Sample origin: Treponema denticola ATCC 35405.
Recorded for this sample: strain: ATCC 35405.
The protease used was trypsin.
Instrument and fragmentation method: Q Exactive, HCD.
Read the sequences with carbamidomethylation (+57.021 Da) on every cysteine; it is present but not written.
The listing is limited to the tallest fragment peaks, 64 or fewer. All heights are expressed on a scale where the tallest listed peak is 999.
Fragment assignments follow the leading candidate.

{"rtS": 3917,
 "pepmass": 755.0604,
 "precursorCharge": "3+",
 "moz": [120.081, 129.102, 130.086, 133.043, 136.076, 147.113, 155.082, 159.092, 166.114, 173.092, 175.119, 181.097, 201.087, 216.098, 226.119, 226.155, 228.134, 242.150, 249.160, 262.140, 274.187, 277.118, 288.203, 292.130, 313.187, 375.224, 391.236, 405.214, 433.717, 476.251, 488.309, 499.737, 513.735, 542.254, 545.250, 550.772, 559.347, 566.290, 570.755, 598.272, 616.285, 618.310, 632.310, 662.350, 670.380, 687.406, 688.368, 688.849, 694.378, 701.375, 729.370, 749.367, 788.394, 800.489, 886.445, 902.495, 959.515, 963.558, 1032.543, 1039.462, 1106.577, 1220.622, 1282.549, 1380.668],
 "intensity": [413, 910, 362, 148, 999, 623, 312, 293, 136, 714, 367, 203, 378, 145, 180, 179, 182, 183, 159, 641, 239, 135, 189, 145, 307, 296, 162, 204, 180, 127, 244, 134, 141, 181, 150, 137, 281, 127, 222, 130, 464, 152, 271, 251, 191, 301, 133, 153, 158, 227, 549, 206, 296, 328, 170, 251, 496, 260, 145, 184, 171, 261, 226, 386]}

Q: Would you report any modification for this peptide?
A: Nope.

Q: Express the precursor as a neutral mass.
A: 2262.159 Da, the result of (m/z minus 1.00728) times 3.

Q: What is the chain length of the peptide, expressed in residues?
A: The peptide is 19 residues long.

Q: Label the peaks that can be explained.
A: [(147.113, "y1 +K"), (262.140, "y2 +D"), (375.224, "y3 +L"), (488.309, "y4 +L"), (559.347, "y5 +A"), (687.406, "y6 +Q"), (800.489, "y7 +I"), (963.558, "y8 +Y"), (688.368, "y17+++"), (201.087, "b2 +AE"), (129.102, "y1-H2O"), (130.086, "y1-NH3"), (670.380, "y6-NH3"), (173.092, "a2"), (313.187, "internal IQA"), (405.214, "internal QYI"), (476.251, "internal YIQA"), (566.290, "internal PPKNE"), (136.076, "Imm-Y")]

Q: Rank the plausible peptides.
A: AEPPKNEKDYQYIQALLDK
Certainty: 99%
Runners-up: none in contention